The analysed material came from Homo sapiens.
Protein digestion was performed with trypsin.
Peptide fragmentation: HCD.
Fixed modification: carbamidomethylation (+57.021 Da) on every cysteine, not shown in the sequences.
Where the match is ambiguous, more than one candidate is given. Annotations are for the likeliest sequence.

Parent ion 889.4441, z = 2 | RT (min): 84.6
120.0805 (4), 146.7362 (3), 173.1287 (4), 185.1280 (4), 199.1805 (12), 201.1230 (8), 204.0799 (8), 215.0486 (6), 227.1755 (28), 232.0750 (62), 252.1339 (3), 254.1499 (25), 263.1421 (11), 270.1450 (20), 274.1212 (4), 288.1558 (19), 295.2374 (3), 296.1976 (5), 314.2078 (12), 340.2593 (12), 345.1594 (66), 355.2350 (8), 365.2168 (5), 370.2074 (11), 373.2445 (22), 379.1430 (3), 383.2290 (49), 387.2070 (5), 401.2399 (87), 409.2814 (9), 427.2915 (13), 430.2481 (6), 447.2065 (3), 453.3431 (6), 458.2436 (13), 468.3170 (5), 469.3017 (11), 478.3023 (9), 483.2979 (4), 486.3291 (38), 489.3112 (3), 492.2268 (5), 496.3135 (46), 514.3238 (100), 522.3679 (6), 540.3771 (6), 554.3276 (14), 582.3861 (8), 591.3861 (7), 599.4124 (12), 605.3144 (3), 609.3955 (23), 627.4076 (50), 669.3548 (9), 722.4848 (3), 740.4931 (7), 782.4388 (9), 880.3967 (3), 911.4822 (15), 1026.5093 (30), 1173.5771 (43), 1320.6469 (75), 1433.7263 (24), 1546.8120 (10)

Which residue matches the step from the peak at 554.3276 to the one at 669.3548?
The spacing comes out at 115.0272. That corresponds to aspartate (D), residue mass 115.0269.

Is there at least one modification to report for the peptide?
Yes, this peptide has a heavy SILAC label on R16.

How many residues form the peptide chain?
It contains 16 residues.

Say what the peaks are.
y1 = 185.1280; y4 = 370.2074; y6 = 554.3276; y7 = 669.3548; y8 = 782.4388; y9 = 911.4822; y10 = 1026.5093; y11 = 1173.5771; y12 = 1320.6469; y13 = 1433.7263; y14 = 1546.8120; b2 = 232.0750; b3 = 345.1594; b4 = 458.2436; b5 = 605.3144; a2 = 204.0799; a4 = 430.2481; int CLI = 387.2070; imm(F) = 120.0805

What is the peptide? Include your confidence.
  ACLIFFDEIDAIGGAR[Label:13C(6)15N(4)] - very strong

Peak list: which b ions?
b2, b3, b4 and b5.

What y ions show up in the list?
y1, y4, y6, y7, y8, y9, y10, y11, y12, y13 and y14.